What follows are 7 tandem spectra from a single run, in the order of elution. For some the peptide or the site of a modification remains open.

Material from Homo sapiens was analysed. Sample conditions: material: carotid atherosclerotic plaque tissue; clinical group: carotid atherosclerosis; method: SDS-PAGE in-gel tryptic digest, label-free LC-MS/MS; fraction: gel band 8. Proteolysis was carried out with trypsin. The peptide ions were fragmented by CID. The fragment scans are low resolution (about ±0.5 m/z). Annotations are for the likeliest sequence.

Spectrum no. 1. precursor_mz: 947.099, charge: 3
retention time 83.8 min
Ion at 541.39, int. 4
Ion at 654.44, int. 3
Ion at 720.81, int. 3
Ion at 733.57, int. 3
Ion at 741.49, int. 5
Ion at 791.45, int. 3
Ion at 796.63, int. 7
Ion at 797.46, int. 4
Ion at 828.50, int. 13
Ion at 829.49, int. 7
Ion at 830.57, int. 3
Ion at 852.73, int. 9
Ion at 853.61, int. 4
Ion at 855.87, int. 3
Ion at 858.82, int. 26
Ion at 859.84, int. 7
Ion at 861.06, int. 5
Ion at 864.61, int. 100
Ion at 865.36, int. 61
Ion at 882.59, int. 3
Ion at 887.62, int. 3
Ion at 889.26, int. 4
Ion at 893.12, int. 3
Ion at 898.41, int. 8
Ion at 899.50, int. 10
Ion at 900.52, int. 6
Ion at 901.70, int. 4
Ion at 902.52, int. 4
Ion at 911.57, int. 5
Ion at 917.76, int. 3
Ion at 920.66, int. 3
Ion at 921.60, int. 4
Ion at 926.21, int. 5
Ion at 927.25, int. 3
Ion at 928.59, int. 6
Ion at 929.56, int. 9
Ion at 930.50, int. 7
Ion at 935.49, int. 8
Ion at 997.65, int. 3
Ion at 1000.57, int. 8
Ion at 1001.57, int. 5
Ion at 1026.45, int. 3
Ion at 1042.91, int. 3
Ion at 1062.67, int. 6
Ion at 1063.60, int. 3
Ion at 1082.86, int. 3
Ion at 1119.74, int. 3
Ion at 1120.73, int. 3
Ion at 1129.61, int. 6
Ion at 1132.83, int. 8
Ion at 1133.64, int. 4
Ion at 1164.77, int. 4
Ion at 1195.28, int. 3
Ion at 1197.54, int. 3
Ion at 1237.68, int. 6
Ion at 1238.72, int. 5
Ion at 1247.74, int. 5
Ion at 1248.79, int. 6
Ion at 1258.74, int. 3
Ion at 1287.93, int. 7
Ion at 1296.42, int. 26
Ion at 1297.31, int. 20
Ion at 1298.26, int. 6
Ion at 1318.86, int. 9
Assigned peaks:
541.39 → y5
654.44 → y6 +I
741.49 → y7 +S
828.50 → y8 +S
899.50 → y9 +A
1000.57 → y10 +T
1129.61 → y11 +E
1258.74 → y12 +E
1296.42 → y23++
864.61 → y23+++
1318.86 → b23++
852.73 → y15-NH3++
858.82 → y23-H2O+++ or y23-NH3+++
829.49 → y8 M+1
900.52 → y9 M+1
1001.57 → y10 M+1
Best hit: FTPTETNKAEQC[Propionamide]C[Carbamidomethyl]EETASSISLHGK, probability 85%
Backbone bonds with an ion: 10 of 24 | Observed mass: 2838.275 Da

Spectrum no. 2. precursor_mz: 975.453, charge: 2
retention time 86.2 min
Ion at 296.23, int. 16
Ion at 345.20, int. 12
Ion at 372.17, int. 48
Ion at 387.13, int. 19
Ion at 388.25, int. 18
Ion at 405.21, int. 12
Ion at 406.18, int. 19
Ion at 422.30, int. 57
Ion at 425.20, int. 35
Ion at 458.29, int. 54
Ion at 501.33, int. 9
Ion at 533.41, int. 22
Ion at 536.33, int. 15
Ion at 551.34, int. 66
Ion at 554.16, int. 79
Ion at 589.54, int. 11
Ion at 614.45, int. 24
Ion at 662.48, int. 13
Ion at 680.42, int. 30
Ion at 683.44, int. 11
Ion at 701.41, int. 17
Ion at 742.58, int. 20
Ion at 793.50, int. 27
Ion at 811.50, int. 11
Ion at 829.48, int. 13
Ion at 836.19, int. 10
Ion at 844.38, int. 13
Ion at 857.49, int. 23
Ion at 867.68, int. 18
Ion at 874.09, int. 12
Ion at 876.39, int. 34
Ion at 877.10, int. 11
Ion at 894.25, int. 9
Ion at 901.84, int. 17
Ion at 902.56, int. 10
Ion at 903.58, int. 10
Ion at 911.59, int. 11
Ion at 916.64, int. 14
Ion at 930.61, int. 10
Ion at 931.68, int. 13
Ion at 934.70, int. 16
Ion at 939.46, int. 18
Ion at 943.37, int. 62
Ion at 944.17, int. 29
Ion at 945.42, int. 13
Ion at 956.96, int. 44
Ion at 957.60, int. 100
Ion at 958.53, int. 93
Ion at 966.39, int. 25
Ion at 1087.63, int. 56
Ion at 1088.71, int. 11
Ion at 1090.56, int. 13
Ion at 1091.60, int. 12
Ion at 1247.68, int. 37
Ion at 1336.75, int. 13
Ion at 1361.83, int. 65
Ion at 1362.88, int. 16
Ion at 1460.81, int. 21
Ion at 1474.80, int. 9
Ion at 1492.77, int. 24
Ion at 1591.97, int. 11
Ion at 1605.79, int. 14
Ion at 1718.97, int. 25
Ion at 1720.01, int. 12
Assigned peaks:
345.20 → y3 +LGR
458.29 → y4 +L
614.45 → y6 +GV
742.58 → y7 +Q
857.49 → y8 +D
1087.63 → y10 +N[Deamidated]D
1247.68 → y11 +C[Carbamidomethyl]
1361.83 → y12 +N
1460.81 → y13 +V
876.39 → y16++ +SGM[Oxidation]
589.54 → b6
1336.75 → b12
1492.77 → b14 +GV
1605.79 → b15 +L
1718.97 → b16 +L
867.68 → y16-H2O++
1474.80 → b14-H2O
966.39 → parent-H2O++
1088.71 → y10 M+1
1362.88 → y12 M+1
1720.01 → b16 M+1
Best hit: VVSGM[Oxidation]VNC[Carbamidomethyl]N[Deamidated]DDQGVLLGR, probability 95%
Backbone bonds with an ion: 11 of 17 | Observed mass: 1948.891 Da

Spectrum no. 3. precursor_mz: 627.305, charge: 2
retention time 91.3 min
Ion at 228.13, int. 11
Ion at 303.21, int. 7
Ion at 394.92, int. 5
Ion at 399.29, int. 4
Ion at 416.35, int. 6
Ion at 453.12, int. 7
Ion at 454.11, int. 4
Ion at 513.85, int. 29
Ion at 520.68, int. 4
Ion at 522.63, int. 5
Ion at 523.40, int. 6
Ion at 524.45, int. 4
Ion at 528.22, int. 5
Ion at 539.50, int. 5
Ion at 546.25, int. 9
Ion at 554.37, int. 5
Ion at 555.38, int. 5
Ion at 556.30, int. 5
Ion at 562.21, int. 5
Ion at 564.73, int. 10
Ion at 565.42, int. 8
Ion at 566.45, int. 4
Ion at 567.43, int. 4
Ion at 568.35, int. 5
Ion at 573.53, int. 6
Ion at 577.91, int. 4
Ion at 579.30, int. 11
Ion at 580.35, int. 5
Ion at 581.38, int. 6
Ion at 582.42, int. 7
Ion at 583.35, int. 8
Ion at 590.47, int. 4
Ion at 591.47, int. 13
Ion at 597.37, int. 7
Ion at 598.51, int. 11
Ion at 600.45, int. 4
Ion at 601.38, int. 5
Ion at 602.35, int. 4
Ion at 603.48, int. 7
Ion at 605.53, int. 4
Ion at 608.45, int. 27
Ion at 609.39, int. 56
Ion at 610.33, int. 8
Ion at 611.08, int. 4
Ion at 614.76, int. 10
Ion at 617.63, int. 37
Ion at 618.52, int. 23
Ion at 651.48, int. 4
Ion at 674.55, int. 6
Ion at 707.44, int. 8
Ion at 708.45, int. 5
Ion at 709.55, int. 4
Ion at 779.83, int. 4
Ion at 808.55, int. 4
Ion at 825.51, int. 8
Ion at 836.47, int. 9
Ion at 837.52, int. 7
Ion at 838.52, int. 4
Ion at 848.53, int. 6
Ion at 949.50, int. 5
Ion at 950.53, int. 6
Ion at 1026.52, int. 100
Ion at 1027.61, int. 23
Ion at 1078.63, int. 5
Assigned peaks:
303.21 → y2 +QR
416.35 → y3 +L
579.30 → y4 +Y
707.44 → y5 +Q
836.47 → y6 +E
949.50 → y7 +L
583.35 → y9++ +SE
546.25 → b5
950.53 → b8 +QYL
528.22 → b5-H2O
617.63 → parent-H2O++
580.35 → y4 M+1
Best hit: SSELEQYLQR isolated at M+1, probability 85%
Backbone bonds with an ion: 7 of 9 | Observed mass: 1252.595 Da (M+1 peak)

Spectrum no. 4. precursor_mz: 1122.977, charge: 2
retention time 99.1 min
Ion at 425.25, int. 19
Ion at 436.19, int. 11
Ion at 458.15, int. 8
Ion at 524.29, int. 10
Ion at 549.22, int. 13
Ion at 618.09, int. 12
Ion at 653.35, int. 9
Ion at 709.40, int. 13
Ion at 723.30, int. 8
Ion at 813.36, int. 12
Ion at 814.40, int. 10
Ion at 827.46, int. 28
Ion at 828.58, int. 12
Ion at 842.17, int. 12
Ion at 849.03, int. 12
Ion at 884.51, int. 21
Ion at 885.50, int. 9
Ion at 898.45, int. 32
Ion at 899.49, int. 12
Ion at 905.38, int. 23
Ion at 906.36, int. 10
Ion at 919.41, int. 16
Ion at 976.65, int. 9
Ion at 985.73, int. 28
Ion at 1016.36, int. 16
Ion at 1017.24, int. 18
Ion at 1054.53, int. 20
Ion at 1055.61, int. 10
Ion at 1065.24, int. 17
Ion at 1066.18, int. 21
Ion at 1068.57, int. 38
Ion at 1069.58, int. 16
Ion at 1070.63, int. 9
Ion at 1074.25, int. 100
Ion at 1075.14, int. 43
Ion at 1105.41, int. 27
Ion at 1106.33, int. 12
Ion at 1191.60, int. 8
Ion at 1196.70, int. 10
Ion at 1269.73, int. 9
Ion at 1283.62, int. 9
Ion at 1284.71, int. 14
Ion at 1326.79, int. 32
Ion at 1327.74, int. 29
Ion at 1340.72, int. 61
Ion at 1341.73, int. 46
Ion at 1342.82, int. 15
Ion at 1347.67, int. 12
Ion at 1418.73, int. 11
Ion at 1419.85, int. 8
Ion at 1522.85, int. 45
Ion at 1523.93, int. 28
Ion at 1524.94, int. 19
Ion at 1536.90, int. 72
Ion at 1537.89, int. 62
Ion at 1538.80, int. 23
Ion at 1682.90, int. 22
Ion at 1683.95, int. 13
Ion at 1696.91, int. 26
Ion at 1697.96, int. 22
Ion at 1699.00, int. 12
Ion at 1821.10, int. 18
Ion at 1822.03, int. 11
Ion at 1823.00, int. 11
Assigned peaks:
425.25 → y3 +SYR
524.29 → y4 +V
653.35 → y5 +E
827.46 → y6 +C[Propionamide]
898.45 → y7 +A
1068.57 → y9 +GL
1196.70 → y10 +Q
1283.62 → y11 +S
1340.72 → y12 +G
1536.90 → y14 +PV
1696.91 → y15 +C[Carbamidomethyl]
849.03 → y15++
985.73 → y17++ +C[Carbamidomethyl]I
436.19 → b3 +C[Carbamidomethyl]DC[Carbamidomethyl]
549.22 → b4 +I
709.40 → b5 +C[Carbamidomethyl]
905.38 → b7 +PV
1347.67 → b12
1418.73 → b13 +A
976.65 → y17-H2O++
828.58 → y6 M+1
899.49 → y7 M+1
906.36 → b7 M+1
1069.58 → y9 M+1
1341.73 → y12 M+1
1419.85 → b13 M+1
1537.89 → y14 M+1
1697.96 → y15 M+1
Best hit: C[Carbamidomethyl]DC[Carbamidomethyl]IC[Carbamidomethyl]PVGSQGLAC[Propionamide]EVSYR, probability 90%
Backbone bonds with an ion: 13 of 18 | Observed mass: 2243.939 Da

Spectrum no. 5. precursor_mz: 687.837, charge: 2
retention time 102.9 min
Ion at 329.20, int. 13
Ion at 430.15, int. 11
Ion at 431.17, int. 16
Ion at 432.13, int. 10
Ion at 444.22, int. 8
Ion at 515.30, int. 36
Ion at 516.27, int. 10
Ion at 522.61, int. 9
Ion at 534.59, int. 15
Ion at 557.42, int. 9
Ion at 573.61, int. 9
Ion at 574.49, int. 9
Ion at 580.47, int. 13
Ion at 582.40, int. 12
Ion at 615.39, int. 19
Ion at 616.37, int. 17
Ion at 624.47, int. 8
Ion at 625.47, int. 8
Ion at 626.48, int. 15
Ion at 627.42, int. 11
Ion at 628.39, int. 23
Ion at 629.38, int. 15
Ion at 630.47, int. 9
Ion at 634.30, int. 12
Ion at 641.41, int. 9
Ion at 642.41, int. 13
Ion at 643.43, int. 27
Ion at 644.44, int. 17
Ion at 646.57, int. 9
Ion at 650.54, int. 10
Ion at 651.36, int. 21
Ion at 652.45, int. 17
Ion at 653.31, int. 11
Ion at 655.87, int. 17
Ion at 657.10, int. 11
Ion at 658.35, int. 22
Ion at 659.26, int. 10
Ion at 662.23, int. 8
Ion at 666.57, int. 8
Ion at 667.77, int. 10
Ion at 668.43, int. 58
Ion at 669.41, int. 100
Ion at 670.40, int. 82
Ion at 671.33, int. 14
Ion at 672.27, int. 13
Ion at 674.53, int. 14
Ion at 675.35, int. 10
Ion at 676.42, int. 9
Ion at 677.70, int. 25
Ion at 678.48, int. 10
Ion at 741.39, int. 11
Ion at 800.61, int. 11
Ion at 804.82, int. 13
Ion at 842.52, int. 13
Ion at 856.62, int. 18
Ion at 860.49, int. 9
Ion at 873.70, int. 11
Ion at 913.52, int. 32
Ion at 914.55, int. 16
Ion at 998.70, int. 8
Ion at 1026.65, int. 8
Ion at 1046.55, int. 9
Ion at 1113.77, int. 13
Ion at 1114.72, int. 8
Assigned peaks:
329.20 → y3 +GPR
515.30 → y5 +GE
628.39 → y6 +L
741.39 → y7 +L
856.62 → y8 +D
913.52 → y9 +G
1026.65 → y10 +L
1113.77 → y11 +S
557.42 → y11++
634.30 → b6
860.49 → b8 +LL
1046.55 → b10 +GE
444.22 → b4-H2O
842.52 → b8-H2O
516.27 → y5 M+1
914.55 → y9 M+1
1114.72 → y11 M+1
Best hit: C[Propionamide]SSLGDLLGEGPR, probability 70%
Observed mass: 1373.659 Da

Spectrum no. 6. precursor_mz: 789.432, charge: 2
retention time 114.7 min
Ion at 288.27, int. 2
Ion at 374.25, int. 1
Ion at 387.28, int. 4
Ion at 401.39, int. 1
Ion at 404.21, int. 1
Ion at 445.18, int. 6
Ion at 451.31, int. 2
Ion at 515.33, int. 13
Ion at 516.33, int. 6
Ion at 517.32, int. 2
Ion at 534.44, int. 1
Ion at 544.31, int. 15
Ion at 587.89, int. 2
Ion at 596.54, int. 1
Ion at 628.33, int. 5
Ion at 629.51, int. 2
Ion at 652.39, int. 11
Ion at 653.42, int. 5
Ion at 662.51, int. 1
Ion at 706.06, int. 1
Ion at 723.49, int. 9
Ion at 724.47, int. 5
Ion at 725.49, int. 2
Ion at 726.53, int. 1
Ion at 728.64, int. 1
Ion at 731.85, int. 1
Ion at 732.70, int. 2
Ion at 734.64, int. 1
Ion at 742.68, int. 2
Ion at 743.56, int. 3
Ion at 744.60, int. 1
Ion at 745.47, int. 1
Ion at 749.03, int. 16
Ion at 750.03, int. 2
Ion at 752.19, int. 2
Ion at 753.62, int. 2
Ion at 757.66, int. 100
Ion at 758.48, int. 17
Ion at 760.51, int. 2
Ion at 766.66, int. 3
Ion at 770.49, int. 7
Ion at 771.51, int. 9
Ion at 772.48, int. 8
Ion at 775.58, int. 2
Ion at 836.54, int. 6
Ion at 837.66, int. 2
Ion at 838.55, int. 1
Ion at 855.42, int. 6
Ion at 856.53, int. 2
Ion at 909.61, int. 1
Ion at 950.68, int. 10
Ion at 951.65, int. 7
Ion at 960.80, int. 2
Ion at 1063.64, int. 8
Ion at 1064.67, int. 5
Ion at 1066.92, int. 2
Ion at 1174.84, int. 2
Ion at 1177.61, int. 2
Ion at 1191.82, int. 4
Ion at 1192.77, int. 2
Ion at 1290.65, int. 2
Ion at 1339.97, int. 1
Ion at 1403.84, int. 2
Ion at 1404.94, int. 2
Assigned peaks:
652.39 → y5
723.49 → y6 +A
836.54 → y7 +L
950.68 → y8 +N
1191.82 → y10 +QL
387.28 → b3 +[Formyl]-NLM
628.33 → b5 +QL
855.42 → b7 +NL
1403.84 → b12
515.33 → y4 or b4
1063.64 → y9 or b9
629.51 → b5 M+1
653.42 → y5 M+1
837.66 → y7 M+1
856.53 → b7 M+1
951.65 → y8 M+1
1192.77 → y10 M+1
1404.94 → b12 M+1
Best hit: [Formyl]-NLMQLNLAHNILR, probability 75%
Observed mass: 1576.849 Da

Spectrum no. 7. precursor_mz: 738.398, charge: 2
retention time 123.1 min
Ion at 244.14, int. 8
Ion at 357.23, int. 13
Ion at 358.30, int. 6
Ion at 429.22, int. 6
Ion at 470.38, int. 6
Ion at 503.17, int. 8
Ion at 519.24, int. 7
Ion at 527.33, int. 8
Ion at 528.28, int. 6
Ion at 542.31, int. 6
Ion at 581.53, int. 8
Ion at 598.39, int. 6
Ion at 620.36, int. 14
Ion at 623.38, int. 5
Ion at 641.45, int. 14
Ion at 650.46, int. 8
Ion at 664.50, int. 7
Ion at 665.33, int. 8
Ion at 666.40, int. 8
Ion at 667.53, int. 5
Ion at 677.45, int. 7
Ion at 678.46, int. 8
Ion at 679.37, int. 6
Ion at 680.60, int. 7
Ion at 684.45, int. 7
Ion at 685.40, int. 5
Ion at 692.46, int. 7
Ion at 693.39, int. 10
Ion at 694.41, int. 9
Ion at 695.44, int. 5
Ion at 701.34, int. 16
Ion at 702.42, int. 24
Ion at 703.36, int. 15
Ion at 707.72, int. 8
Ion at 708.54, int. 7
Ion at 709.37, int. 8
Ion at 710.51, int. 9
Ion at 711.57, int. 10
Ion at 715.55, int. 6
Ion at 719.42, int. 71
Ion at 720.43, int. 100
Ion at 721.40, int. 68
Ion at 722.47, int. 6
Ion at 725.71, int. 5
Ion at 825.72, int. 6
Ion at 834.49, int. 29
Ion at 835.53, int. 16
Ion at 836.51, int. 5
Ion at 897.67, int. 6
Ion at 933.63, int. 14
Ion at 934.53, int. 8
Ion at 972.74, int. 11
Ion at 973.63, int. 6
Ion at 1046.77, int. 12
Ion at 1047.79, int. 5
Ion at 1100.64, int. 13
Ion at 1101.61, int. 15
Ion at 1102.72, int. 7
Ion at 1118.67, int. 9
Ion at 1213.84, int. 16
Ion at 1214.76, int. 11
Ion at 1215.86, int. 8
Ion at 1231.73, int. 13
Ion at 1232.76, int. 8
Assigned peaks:
244.14 → y2 +PK
357.23 → y3 +L
470.38 → y4 +I
598.39 → y5 +Q
711.57 → y6 +L
825.72 → y7 +N
972.74 → y8 +F
1100.64 → y9 +Q
1213.84 → y10 +L
581.53 → y5-NH3
1101.61 → b9-H2O
623.38 → a5
973.63 → y8 M+1
Best hit: N[Deamidated]M[Oxidation]LQFNLQILPK, probability 55% or NM[Oxidation]LQFN[Deamidated]LQILPK, probability 20% or NM[Oxidation]LQFNLQILPK isolated at M+1, probability 20%
Observed mass: 1474.781 Da